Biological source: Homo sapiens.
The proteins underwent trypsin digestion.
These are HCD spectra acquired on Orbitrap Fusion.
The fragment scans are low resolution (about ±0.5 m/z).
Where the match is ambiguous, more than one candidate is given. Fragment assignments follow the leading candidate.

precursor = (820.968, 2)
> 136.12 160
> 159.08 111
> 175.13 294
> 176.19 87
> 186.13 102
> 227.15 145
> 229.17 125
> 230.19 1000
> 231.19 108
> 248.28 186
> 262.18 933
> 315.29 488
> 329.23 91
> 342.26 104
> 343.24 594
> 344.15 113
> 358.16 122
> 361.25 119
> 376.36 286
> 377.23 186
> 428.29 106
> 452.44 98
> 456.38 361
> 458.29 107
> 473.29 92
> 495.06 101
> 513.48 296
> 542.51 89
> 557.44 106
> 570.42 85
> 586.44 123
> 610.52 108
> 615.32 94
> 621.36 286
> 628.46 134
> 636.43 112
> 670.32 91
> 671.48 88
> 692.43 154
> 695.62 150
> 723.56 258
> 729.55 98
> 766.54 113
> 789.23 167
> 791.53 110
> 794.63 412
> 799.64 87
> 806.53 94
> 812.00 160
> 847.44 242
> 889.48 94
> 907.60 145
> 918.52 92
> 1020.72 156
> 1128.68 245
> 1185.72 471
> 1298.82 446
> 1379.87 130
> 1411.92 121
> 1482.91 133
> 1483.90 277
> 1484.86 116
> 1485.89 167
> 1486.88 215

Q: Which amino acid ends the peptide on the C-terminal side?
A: Arginine [R].

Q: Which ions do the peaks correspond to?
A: y1 +R at 175.13, y2 +S at 262.18, y3 +D at 377.23, y5 +MI at 621.36, y7 +PE at 847.44, y8 +A at 918.52, y10 +PL at 1128.68, y11 +G at 1185.72, y12 +L at 1298.82, b1 +[TMT6plex]-I at 343.24, b2 +L at 456.38, b3 +G at 513.48, b4 +P at 610.52, b5 +L at 723.56, b6 +A at 794.63, b8 +PE at 1020.72, b11 +MID at 1379.87, y4-NH3 at 473.29, a1 at 315.29, a5 at 695.62, prec-H2O^2 at 812.00

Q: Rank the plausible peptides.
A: [TMT6plex]-ILGPLAPEMIDSR, 99%